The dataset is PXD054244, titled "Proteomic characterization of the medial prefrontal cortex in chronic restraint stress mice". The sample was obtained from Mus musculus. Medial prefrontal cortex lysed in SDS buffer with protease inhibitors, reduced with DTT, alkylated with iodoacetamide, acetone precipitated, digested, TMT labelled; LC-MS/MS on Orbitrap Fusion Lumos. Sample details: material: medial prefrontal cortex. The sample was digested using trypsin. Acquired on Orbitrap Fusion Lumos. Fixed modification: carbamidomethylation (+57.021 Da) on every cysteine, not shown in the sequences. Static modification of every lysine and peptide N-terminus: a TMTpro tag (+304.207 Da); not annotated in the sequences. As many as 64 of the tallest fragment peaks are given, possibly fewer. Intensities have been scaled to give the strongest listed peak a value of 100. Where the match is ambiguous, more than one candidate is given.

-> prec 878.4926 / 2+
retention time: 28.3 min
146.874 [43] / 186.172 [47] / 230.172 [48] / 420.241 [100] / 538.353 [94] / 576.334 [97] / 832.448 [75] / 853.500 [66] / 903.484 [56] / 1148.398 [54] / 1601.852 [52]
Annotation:
- y2+, 538.35
- y5+, 853.50
- b1+, 420.24
- b3+, 576.33
- b6+, 832.45
- b7+, 903.48
What it could be:
1) DGVGQAASEVSK | 0.90
Molecular formula: C62[13C]14H128N16[15N]4O26
Monoisotopic mass: 1754.9660 Da
Explained intensity: 67%
Cleavages seen: 5 of 11
Neutral mass: 1754.971 Da
Residues the ladder does not order: G2-V3, G4-A6, S8-V10, S11-K12